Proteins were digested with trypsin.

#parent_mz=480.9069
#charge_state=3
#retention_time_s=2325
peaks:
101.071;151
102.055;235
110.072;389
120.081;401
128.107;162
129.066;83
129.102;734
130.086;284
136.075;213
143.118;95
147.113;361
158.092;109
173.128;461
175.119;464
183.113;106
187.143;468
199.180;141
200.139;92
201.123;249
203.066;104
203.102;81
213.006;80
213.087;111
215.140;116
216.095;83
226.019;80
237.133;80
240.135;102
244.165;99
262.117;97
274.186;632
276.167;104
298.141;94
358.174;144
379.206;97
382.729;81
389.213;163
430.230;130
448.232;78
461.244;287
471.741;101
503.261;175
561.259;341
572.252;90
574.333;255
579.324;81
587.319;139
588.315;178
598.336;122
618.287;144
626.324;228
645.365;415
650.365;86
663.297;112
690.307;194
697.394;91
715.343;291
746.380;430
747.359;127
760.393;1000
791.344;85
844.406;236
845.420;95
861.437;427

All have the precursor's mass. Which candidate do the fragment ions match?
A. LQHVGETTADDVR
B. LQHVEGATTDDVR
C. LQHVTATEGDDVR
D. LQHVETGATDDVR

Chosen: C (LQHVTATEGDDVR). Matches among the b and y ions: 4 for A, 4 for B, 9 for C and 4 for D.

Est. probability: 0.99
Ions assigned: 274.186 -> y2, 175.119 -> y1, 110.072 -> Imm-H, 561.259 -> y5, 461.244 -> b4-NH3, 102.055 -> Imm-E, 690.307 -> y6, 389.213 -> y3, 101.071 -> Imm-Q, 158.092 -> y1-NH3, 379.206 -> b3, 650.365 -> b6, 791.344 -> y7, 579.324 -> b5